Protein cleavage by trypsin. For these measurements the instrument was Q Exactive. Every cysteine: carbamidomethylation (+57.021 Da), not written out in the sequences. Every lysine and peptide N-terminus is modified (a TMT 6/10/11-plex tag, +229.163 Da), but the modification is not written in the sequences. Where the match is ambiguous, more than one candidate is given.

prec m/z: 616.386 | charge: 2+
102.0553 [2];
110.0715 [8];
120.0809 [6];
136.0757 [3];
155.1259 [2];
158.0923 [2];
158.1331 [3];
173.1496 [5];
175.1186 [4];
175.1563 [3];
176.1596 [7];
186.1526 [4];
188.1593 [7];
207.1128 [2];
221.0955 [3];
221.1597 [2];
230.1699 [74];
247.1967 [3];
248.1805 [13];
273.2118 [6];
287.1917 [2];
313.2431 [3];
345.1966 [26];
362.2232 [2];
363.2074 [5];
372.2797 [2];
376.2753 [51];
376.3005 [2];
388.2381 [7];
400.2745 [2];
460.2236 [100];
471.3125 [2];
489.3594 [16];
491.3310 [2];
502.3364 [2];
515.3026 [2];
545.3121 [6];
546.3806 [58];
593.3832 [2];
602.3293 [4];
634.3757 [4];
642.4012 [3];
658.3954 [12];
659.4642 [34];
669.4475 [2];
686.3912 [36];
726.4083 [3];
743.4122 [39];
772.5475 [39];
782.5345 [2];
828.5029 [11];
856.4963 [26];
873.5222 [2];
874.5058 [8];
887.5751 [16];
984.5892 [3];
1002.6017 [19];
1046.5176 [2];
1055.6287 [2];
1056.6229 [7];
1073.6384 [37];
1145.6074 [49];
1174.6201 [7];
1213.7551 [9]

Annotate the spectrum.
* 376.2753 = y1
* 489.3594 = y2
* 546.3806 = y3
* 659.4642 = y4
* 772.5475 = y5
* 887.5751 = y6
* 345.1966 = b1
* 460.2236 = b2
* 686.3912 = b4
* 743.4122 = b5
* 856.4963 = b6
* 545.3121 = a3
* 658.3954 = a4
* 828.5029 = a6
* 230.1699 = tag ion

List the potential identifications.
DDLLGLK
Chance of being right: 0.99

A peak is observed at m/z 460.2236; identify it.
The peak at m/z 460.2236 is the ion b2, which here means the first 2 residues (DD), charge 1+.